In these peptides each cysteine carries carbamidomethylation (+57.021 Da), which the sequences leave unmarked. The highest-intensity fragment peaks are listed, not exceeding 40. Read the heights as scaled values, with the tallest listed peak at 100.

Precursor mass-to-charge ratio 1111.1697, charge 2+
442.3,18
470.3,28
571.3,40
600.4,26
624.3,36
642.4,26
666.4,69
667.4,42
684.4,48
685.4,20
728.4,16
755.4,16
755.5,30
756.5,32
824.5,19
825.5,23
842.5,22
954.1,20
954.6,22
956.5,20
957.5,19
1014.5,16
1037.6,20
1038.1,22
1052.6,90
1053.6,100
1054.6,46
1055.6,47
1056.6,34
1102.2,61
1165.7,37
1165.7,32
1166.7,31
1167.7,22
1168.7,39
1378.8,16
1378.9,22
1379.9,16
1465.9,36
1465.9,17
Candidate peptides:
- LLSGVTIASGGVLPNIQQVLLK via the M+1 peak - 90%
Modifications: none; Theoretical neutral mass: 2219.3253 Da; Backbone bonds with an ion: 11 of 21; Source protein: Histone H2A (P40279); Location: 111-132; Residues whose order the peaks leave open: L1-S3, G4-V5, P14-I16, Q18-K22
What each peak is:
442.3,18 = a5
470.3,28 = b5
571.3,40 = b6
600.4,26 = y5
624.3,36 = ?
642.4,26 = ?
666.4,69 = b7-18
667.4,42 = ?
684.4,48 = b7
685.4,20 = b7 13C
728.4,16 = y6
755.4,16 = ?
755.5,30 = b8
756.5,32 = ?
824.5,19 = b9-18 or y7-17
825.5,23 = y16^2 or b9-17
842.5,22 = b9
954.1,20 = ?
954.6,22 = y19^2
956.5,20 = b11
957.5,19 = ?
1014.5,16 = ?
1037.6,20 = b12-18
1038.1,22 = ?
1052.6,90 = y9
1053.6,100 = ?
1054.6,46 = ?
1055.6,47 = b12
1056.6,34 = b12 13C
1102.2,61 = ?
1165.7,37 = y10
1165.7,32 = ?
1166.7,31 = ?
1167.7,22 = ?
1168.7,39 = b13
1378.8,16 = ?
1378.9,22 = y13
1379.9,16 = ?
1465.9,36 = y14
1465.9,17 = ?

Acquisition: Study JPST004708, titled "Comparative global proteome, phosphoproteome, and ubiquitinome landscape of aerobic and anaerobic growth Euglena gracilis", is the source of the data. Taxon: Euglena gracilis. Conditions of this sample: strain: NIES-48; material: cells; treatment: aerobic; medium: nitrogen-free modified Cramer-Myers medium pH 3.5; extract: K-epsilon-GG ubiquitin remnant peptide enrichment; method: timsTOF HT, 60 min gradient, DDA. The protease used was trypsin. Expect fragment mass errors of up to 0.5 m/z.